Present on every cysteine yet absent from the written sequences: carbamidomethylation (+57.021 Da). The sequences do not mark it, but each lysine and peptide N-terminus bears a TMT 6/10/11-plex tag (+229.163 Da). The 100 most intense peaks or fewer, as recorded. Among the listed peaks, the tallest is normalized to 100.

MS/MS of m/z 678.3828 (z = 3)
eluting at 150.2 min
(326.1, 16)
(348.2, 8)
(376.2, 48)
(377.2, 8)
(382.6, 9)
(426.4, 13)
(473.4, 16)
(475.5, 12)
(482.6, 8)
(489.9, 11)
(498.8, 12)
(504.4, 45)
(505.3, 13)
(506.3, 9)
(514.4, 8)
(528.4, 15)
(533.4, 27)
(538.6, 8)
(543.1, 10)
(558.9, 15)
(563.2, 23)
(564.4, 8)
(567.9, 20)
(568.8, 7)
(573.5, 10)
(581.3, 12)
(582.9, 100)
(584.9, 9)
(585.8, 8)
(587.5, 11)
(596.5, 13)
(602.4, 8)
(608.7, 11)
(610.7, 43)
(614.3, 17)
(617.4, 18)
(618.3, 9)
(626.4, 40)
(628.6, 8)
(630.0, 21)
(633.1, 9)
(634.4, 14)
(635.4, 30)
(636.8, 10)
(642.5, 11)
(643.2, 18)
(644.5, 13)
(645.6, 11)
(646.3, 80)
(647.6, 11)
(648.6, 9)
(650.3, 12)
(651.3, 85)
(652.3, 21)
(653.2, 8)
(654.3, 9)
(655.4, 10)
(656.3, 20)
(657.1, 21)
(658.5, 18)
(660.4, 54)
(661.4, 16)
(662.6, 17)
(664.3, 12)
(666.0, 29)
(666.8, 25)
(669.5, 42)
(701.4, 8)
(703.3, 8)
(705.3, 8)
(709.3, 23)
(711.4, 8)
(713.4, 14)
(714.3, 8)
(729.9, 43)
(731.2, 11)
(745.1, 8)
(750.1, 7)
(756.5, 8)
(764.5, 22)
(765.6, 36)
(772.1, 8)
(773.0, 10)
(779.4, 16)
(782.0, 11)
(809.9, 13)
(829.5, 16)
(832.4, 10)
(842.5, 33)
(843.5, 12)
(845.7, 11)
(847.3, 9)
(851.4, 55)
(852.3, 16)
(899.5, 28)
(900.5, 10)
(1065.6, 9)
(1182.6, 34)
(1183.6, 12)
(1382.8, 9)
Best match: LQELEGPSVSIM(+15.99)QK, 99%
PTMs: oxidation on M12
Formula: C83[13C]8H155N19[15N]2O28S
Explained intensity: 44%
Bonds covered: 10 of 13
Protein match: Collagen alpha-1(XIV) chain (Col14a1, Q80X19)
Order not fixed by the main ion series: L1-Q2, E3-L4, S8-V9
Peak identities:
  376.2 y1
  377.2 y1 M+1
  426.4 y5²⁺
  489.9 b7-H2O²⁺
  498.8 b7²⁺
  504.4 y2
  505.3 y2 M+1
  533.4 b8-H2O²⁺
  567.9 y8²⁺
  582.9 b9-H2O²⁺
  596.5 y9²⁺
  626.4 b10-H2O²⁺
  635.4 b10²⁺
  651.3 y3
  652.3 y3 M+1
  713.4 b4
  714.3 b4 M+1
  764.5 y4
  765.6 b12²⁺
  782.0 y12²⁺
  829.5 b13²⁺
  842.5 b5
  843.5 b5 M+1
  851.4 y5
  852.3 y5 M+1
  899.5 b6
  900.5 b6 M+1
  1065.6 b8-H2O
  1182.6 b9
  1183.6 b9 M+1
  1382.8 b11

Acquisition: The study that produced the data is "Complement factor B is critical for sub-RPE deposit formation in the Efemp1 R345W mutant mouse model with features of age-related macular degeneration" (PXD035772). The sample was sourced from Mus musculus. Whole eyes minus lens; reduction, alkylation, ethanol-chloroform precipitation, trypsin digestion, TMT11 labelling, pooled, high-pH reversed-phase fractionation into 12 fractions, SPS-MS3 on Orbitrap Fusion Lumos. The protein sample was treated with trypsin for digestion. Note that the data were acquired on Orbitrap Fusion Lumos with CID fragmentation. Fragments were measured at unit resolution, so match them within 0.5 m/z.